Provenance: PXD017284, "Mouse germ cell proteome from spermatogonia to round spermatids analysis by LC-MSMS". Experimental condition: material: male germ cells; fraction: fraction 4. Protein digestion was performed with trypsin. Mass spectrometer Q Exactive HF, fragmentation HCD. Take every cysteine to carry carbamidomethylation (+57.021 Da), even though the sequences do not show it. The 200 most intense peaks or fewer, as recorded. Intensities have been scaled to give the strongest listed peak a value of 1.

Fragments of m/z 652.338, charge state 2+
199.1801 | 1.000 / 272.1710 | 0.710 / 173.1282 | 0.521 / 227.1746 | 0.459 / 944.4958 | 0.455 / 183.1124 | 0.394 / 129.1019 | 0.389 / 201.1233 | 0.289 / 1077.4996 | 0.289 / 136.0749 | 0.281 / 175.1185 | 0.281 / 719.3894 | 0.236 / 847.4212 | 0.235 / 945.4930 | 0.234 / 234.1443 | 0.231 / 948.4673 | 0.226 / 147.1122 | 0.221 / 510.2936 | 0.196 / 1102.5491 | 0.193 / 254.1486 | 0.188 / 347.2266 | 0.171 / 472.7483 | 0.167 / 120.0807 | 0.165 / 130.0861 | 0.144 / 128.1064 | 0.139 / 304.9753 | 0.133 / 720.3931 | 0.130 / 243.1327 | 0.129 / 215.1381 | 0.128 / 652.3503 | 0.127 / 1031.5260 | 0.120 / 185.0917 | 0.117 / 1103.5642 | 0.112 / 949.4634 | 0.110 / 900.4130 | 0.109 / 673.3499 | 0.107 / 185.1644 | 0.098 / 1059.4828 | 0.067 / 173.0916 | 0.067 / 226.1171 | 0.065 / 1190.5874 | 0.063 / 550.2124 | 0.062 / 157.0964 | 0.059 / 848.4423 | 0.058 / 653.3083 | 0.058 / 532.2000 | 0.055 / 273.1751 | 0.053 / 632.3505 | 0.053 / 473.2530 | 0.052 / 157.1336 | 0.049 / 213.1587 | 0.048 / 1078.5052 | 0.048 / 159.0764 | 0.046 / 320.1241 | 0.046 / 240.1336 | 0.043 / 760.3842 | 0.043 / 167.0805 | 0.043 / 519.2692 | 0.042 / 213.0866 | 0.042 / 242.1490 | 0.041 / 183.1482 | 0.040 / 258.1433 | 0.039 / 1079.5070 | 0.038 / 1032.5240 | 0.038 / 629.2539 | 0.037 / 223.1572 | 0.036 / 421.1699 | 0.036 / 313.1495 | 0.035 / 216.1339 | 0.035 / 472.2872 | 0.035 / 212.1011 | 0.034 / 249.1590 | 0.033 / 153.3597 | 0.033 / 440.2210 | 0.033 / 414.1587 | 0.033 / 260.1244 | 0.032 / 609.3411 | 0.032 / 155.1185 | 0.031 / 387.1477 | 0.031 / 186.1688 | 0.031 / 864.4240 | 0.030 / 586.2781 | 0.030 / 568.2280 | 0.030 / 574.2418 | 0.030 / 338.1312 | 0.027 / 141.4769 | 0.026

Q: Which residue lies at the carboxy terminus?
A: Lysine, symbol K.

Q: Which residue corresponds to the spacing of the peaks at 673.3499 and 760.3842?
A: The gap equals 87.0343 and corresponds to serine (S), which has a residue mass of 87.0320.

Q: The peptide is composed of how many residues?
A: It contains 11 residues.

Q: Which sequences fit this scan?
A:
- ILETSSYYISK (99%)

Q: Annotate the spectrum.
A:
- a(2), 199.1801
- b(2), 227.1746
- y(1)-H2O, 129.1019
- y(9), 1077.4996
- Y immonium, 136.0749
- y(7), 847.4212
- y(2), 234.1443
- y(8), 948.4673
- y(1), 147.1122
- y(4), 510.2936
- y(3), 347.2266
- y(1)-NH3, 130.0861
- y(8) M+1, 949.4634
- y(5), 673.3499
- y(9)-H2O, 1059.4828
- y(10), 1190.5874
- y(9) M+1, 1078.5052
- internal-SSY-H2O, 320.1241
- y(6), 760.3842
- y(9) M+2, 1079.5070
- y(2)-H2O, 216.1339
- internal-SSY, 338.1312

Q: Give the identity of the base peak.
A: m/z 199.1801 = a(2); the first 2 residues (IL), charge 1+, minus CO.

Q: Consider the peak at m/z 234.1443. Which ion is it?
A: m/z 234.1443 = y(2); the last 2 residues (SK), charge 1+.

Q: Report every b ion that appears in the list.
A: b2.